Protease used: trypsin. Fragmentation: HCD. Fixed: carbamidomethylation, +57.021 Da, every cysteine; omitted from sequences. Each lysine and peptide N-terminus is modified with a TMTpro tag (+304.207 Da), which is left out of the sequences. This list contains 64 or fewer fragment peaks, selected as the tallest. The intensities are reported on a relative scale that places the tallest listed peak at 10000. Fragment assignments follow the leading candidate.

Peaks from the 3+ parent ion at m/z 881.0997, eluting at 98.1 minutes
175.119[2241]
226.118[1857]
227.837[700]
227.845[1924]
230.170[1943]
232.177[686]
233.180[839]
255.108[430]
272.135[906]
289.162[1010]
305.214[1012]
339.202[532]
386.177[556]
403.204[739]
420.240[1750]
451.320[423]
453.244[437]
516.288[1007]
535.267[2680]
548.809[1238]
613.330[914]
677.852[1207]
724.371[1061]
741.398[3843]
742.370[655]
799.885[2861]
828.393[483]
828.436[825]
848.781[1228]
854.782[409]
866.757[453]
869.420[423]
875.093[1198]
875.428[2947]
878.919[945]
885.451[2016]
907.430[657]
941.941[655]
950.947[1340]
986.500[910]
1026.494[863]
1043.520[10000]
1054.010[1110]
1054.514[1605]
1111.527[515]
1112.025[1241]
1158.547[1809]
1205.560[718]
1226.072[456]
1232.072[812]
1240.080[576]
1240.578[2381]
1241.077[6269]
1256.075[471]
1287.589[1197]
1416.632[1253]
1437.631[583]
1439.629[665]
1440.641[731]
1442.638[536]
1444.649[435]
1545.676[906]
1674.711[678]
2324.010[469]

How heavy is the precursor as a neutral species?
The calculation (m/z − 1.00728) × 3 returns 2640.277 Da.

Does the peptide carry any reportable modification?
No reportable modification.

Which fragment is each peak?
175.12 y1 +R; 289.16 y2 +N; 403.20 y3 +N; 516.29 y4 +L; 741.40 y6 +PQ; 828.44 y7 +S; 885.45 y8 +G; 986.50 y9 +T; 1043.52 y10 +G; 1158.55 y11 +D; 1287.59 y12 +E; 1416.63 y13 +E; 1545.68 y14 +E; 1674.71 y15 +E; 1054.01 y16(2+) +K; 1111.53 y17(2+) +D; 420.24 b1 +D; 535.27 b2 +D; 548.81 b4(2+) +KE; 613.33 b5(2+) +E; 677.85 b6(2+) +E; 742.37 b7(2+) +E; 799.89 b8(2+) +D; 828.39 b9(2+) +G; 878.92 b10(2+) +T; 907.43 b11(2+) +G; 950.95 b12(2+) +S; 272.14 y2-17; 386.18 y3-17; 724.37 y6-17; 1026.49 y10-17; 941.94 b12-18(2+); 875.09 p-18(3+); 875.43 p-17(3+); 226.12 int(PQ); 339.20 int(PQL); 453.24 int(PQLN); 305.21 intact tag; 1054.51 y16(2+)+i; 1112.03 y17(2+)+i

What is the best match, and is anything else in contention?
DDKEEEEDGTGSPQLNNR
Conf.: secure, 99%

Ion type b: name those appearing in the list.
b1, b2, b4, b5, b6, b7, b8, b9, b10, b11 and b12.